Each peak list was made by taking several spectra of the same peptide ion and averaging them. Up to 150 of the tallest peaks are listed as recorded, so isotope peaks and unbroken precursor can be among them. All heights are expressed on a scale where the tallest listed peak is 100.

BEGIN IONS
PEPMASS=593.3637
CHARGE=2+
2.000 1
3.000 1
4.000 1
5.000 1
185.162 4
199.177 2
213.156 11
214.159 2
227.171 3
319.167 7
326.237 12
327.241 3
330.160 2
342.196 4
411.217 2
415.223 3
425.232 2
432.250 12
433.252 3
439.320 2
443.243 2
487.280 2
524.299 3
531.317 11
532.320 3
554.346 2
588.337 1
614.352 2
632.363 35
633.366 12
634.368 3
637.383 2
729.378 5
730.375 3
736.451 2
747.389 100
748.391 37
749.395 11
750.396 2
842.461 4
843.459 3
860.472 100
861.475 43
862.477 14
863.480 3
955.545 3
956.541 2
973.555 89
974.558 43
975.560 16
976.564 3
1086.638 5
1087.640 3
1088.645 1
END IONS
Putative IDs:
* VIIIDTVLGSR [firm, 99%]
Mods: none
Chemical formula: C53H96N14O16
Matched intensity: 99%
Bonds covered: 8 of 10
Protein: TRIBOA-glucoside O-methyltransferase BX7 (BX7, B1P123)
Protein positions: 314-324
Protein's organism: Zea mays
Peak assignments:
319.167: y3
432.250: y4
531.317: y5
632.363: y6
747.389: y7
860.472: y8
973.555: y9
487.280: y9^2
1086.638: y10
213.156: b2
326.237: b3
439.320: b4
554.346: b5
415.223: y4-17
614.352: y6-18
729.378: y7-18
842.461: y8-18
955.545: y9-18
637.383: b6-18
736.451: b7-18
185.162: a2
199.177: int. II-28
227.171: int. II
330.160: int. IDT
342.196: int. IID
443.243: int. IIDT
214.159: b2+i
327.241: b3+i
433.252: y4+i
532.320: y5+i
633.366: y6+i
634.368: y6+2i
730.375: y7-18+i
748.391: y7+i
749.395: y7+2i
750.396: y7+3i
843.459: y8-18+i
861.475: y8+i
862.477: y8+2i
863.480: y8+3i
956.541: y9-18+i
974.558: y9+i
975.560: y9+2i
976.564: y9+3i
1087.640: y10+i
1088.645: y10+2i

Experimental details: The sample comes from Zea mays. Dissociation method: CID.